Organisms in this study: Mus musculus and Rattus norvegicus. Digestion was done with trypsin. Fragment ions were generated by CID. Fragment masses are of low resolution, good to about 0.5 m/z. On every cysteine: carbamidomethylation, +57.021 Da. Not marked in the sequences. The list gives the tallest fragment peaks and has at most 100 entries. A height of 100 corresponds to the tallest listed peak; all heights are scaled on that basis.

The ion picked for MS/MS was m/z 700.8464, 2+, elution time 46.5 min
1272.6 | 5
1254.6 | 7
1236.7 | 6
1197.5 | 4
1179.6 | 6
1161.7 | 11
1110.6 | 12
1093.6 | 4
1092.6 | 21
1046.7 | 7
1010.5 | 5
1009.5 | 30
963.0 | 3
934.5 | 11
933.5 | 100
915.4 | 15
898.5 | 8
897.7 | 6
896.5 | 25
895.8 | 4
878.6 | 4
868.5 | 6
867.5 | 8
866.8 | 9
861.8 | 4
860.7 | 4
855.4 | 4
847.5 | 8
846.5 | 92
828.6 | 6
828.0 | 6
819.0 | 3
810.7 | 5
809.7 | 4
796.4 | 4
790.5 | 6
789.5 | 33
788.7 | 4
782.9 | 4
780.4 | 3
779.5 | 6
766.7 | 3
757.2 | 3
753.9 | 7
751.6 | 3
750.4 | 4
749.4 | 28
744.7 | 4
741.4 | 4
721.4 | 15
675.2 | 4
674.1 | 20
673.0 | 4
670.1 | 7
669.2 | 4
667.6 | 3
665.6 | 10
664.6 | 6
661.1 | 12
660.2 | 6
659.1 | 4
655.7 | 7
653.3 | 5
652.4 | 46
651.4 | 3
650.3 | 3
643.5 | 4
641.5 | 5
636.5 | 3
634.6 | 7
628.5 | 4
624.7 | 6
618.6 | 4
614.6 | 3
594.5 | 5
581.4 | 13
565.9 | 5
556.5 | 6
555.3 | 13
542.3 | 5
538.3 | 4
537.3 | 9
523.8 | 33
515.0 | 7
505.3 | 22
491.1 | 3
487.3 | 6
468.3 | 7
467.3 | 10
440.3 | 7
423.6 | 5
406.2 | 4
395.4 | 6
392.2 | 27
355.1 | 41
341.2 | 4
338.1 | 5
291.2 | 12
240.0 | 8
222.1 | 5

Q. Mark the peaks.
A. 291.2 (y3 +SGK), 392.2 (y4 +T), 505.3 (y5 +L), 652.4 (y6 +F), 789.5 (y7 +H), 846.5 (y8 +G), 933.5 (y9 +S), 467.3 (y9^2), 1046.7 (y10 +L), 523.8 (y10^2), 1161.7 (y11 +D), 581.4 (y11^2), 355.1 (b3 +(-17.03)-QQD), 555.3 (b5 +LS), 749.4 (b7 +GH), 896.5 (b8 +F), 1009.5 (b9 +L), 1110.6 (b10 +T), 1197.5 (b11 +S), 1254.6 (b12 +G), 487.3 (y5-18), 915.4 (y9-18), 1272.6 (y12-17), 222.1 (b2-18), 338.1 (b3-17), 537.3 (b5-18), 1092.6 (b10-18), 1179.6 (b11-18), 1236.7 (b12-18), 440.3 (a4), 721.4 (a7), 556.5 (b5 M+1), 653.3 (y6 M+1), 750.4 (b7 M+1), 790.5 (y7 M+1), 847.5 (y8 M+1), 897.7 (b8 M+1), 934.5 (y9 M+1), 1010.5 (b9 M+1)

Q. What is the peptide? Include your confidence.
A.
1. (-17.03)-QQDLSGHFLTSGK 99%

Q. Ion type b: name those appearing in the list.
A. b3, b5, b7, b8, b9, b10, b11 and b12.